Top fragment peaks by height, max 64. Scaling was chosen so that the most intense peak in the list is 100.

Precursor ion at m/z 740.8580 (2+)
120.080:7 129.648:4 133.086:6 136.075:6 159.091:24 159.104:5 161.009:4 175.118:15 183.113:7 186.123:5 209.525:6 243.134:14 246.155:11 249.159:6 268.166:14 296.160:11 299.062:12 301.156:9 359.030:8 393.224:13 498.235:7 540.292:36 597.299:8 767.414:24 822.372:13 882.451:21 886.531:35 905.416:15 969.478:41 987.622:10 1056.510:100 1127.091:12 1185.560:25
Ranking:
- [Gln->pyro-Glu]-QAIESSDNIFFAR - 0.99
Monoisotopic mass: 1479.6994 Da | Mass error: +1.4 ppm | Intensity explained: 62% | Observed mass: 1479.701 Da | Order not shown by the fragments: Q1-I3, N8-I9
Interpreted peaks: immonium F 120.080 | y1 175.118 | internal-IE 243.134 | y2 246.155 | a3 268.166 | b3 296.160 | y3 393.224 | y4 540.292 | y6 767.414 | y7 882.451 | y8 969.478 | y9 1056.510 | y10 1185.560

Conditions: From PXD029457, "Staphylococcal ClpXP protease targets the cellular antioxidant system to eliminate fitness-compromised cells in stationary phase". The sample was prepared from Staphylococcus aureus. Protease: trypsin. Tandem mass spectra were obtained on Orbitrap Fusion Lumos.